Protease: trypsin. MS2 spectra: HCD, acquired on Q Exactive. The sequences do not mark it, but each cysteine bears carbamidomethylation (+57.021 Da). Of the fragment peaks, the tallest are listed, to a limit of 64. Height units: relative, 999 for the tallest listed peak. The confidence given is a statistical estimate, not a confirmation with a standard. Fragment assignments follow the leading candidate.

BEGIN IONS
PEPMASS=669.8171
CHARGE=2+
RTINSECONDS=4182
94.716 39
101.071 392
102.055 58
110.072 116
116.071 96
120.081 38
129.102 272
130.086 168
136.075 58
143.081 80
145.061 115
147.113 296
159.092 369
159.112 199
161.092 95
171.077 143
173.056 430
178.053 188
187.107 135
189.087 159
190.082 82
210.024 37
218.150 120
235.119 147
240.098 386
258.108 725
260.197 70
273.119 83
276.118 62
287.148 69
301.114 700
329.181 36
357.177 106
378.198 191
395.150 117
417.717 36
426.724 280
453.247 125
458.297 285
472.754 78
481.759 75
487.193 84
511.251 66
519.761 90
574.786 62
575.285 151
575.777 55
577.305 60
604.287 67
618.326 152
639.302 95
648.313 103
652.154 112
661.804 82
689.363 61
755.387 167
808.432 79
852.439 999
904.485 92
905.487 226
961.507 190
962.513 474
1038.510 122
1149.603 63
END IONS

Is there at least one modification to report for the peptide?
Yes. What should be reported: carbamylation on the N-terminus.

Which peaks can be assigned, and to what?
101.071 Imm-Q, 102.055 Imm-E, 110.072 Imm-H, 129.102 y1-H2O, 130.086 y1-NH3, 145.061 a1, 147.113 y1, 159.092 Imm-W, 173.056 b1, 235.119 PH internal, 260.197 y2, 273.119 a2, 301.114 b2, 378.198 y6^2+, 395.150 PHC internal, 417.717 y7-H2O^2+, 426.724 y7^2+, 458.297 y4, 487.193 b3, 511.251 y8-NH3^2+, 519.761 y8^2+, 574.786 y9-H2O^2+, 618.326 y5, 755.387 y6, 852.439 y7, 1038.510 y8

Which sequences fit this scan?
{"(+43.01)-EQWPHCPTIK": 0.90}

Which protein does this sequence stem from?
Peptidase C1A papain C-terminal domain-containing protein (NEMVEDRAFT_v1g191860, A7SNX0), residues 12 to 21.